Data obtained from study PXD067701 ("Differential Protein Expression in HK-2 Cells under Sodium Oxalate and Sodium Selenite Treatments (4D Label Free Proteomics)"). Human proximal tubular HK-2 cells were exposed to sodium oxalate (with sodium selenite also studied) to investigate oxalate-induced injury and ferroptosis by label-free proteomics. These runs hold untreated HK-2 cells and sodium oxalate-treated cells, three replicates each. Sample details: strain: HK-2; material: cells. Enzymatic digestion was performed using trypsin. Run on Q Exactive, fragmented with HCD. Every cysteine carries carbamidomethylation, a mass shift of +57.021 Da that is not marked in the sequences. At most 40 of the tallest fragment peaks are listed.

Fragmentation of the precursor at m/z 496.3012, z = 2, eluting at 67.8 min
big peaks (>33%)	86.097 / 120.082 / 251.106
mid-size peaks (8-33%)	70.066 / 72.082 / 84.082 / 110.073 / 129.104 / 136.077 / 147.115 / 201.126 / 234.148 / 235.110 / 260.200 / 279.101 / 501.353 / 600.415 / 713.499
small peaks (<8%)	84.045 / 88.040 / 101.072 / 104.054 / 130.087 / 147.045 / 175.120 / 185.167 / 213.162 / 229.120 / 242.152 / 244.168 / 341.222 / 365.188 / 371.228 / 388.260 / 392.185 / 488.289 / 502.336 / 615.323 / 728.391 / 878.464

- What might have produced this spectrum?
  DYLVIQIK (0.99)

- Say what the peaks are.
  - V immonium, 72.082
- Q-NH3 immonium, 84.045
- K-NH3 immonium, 84.082
- L/I immonium, 86.097
- a1, 88.040
- Q immonium, 101.072
- y1-H2O, 129.104
- y1-NH3, 130.087
- Y immonium, 136.077
- y1, 147.115
- internal-LV-CO, 185.167
- internal-LV, 213.162
- internal-IQ, 242.152
- a2, 251.106
- y2, 260.200
- b2, 279.101
- internal-VIQ, 341.222
- y3, 388.260
- b3, 392.185
- y5, 600.415
- y6, 713.499

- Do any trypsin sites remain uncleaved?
  None.

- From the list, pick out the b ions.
  b2 and b3.

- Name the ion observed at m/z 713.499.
  The signal at m/z 713.499 corresponds to y6, namely the last 6 residues (LVIQIK), charge 1+.